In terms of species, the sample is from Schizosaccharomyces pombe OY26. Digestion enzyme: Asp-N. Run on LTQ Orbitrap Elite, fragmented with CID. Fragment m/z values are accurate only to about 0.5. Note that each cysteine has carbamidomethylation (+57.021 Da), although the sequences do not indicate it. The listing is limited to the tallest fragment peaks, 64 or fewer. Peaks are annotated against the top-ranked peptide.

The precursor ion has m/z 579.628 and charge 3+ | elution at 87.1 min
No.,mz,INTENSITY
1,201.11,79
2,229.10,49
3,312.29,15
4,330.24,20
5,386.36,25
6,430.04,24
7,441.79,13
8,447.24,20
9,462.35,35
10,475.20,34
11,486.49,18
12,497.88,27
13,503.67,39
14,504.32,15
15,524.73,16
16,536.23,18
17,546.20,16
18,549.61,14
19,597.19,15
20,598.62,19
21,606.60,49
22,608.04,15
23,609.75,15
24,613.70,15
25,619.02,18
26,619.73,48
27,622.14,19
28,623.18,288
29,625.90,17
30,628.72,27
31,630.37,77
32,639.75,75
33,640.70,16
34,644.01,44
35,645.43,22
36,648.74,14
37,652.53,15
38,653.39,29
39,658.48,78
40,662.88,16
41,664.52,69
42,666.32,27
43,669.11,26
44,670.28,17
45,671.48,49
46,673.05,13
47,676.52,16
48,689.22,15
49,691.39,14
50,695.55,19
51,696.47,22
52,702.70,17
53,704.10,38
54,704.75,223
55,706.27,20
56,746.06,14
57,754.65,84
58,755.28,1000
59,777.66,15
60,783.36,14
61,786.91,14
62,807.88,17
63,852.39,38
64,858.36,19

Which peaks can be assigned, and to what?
{"y4+": 462.35, "y7++": 386.36, "y8++": 430.04, "y11++": 623.18, "y12++": 704.75, "y13++": 755.28, "b2+": 229.10, "b3+": 330.24, "y6-NH3+": 653.39, "a2+": 201.11}

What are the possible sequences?
#1 DITYICLSTAHPAKF | very strong, 99%